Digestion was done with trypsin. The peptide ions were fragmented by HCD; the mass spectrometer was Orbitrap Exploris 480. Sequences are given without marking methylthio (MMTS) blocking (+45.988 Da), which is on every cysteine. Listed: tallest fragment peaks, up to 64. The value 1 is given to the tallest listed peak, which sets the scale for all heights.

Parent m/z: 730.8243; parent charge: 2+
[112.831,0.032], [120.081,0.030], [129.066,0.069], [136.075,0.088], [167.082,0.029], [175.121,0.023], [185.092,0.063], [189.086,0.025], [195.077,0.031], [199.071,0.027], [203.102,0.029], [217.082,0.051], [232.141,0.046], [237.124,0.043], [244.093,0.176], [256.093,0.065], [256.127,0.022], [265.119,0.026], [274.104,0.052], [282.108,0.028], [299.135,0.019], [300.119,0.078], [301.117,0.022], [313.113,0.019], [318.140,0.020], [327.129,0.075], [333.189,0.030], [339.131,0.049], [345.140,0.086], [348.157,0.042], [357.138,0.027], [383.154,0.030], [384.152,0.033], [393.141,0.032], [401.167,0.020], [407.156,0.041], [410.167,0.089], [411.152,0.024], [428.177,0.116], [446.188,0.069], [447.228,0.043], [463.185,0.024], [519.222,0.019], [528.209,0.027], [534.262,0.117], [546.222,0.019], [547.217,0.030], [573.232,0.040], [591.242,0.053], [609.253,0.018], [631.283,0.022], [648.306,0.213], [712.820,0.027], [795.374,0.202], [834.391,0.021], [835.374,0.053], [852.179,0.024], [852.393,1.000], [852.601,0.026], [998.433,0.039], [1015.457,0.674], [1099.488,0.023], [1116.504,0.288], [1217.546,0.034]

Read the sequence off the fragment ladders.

For precursor m/z 730.8243 and charge 2+: neutral mass 1459.634 Da.

The y ladder begins at 19.018 (water plus a proton) and is read from the C-terminus:
y1 175.121: +156.103 = R
y2 232.141: +57.020 = G
y3 333.189: +101.048 = T
y4 447.228: +114.039 = N
y5 534.262: +87.034 = S
y6 648.306: +114.044 = N
y7 795.374: +147.068 = F
y8 852.393: +57.019 = G
y9 1015.457: +163.064 = Y
y10 1116.504: +101.047 = T
y11 1217.546: +101.042 = T
From: last y ion; to: whole peptide (MH+); difference: 243.10 = a gap (could be D + Q, or E + N, or G + W, in either order)

b series, N-terminal residue first, counted from a proton (1.007):
b? 129.066: +128.059 = a gap (could be Q, or A + G, in either order)
b? 244.093: +115.027 = D
b? 345.140: +101.047 = T
b? 446.188: +101.048 = T
b? 609.253: +163.065 = Y

Combined: <128.059>DTTYGFNSNTGR. These steps give only the mass of each gap.

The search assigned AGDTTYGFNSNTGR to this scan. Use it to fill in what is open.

128.059 = AG (calculated 128.059)
Its calculated mass is 1459.633 Da, and the precursor gives 1459.634.

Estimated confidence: firm
Peak assignments: 120.08 is imm(F); 129.07 is b(2); 136.08 is imm(Y); 175.12 is y(1); 185.09 is internal TT-H2O; 189.09 is internal DT-CO; 199.07 is internal DT-H2O; 203.10 is internal TT; 217.08 is internal DT; 232.14 is y(2); 237.12 is internal TY-CO; 244.09 is b(3); 256.09 is internal GDT-H2O; 265.12 is internal TY; 274.10 is internal GDT; 327.13 is b(4)-H2O; 333.19 is y(3); 345.14 is b(4); 428.18 is b(5)-H2O; 446.19 is b(5); 447.23 is y(4); 534.26 is y(5); 591.24 is b(6)-H2O; 609.25 is b(6); 631.28 is y(6)-NH3; 648.31 is y(6); 795.37 is y(7); 834.39 is y(8)-H2O; 835.37 is y(8)-NH3; 852.39 is y(8); 998.43 is y(9)-NH3; 1015.46 is y(9); 1099.49 is y(10)-NH3; 1116.50 is y(10); 1217.55 is y(11)